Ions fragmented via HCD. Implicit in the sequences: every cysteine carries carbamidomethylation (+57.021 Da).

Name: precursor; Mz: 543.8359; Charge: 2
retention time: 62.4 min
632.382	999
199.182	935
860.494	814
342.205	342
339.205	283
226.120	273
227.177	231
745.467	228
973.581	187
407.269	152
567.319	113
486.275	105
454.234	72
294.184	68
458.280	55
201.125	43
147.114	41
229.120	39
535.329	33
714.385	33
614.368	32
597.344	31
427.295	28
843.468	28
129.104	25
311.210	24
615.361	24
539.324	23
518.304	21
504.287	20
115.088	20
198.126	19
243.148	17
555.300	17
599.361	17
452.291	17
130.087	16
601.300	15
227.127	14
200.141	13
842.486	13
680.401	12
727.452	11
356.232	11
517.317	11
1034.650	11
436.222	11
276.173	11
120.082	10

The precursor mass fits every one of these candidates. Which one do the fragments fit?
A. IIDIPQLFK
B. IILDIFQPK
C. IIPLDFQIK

Choice A (IIDIPQLFK).

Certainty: secure
Matched peaks: 632.382 (y5+), 199.182 (a2+), 860.494 (y7+), 342.205 (b3+), 339.205 (int IPQ), 226.120 (int PQ), 227.177 (b2+), 745.467 (y6+), 973.581 (y8+), 407.269 (y3+), 486.275 (int PQLF), 454.234 (int DIPQ), 294.184 (y2+), 201.125 (int ID-CO), 147.114 (y1+), 229.120 (int ID), 535.329 (y4+), 843.468 (y7-NH3+), 129.104 (y1-H2O+), 615.361 (y5-NH3+), 518.304 (y4-NH3+), 198.126 (int PQ-CO), 452.291 (int IPQL), 130.087 (y1-NH3+), 842.486 (y7-H2O+), 680.401 (b6+), 517.317 (y4-H2O+), 276.173 (y2-H2O+), 120.082 (imm. F)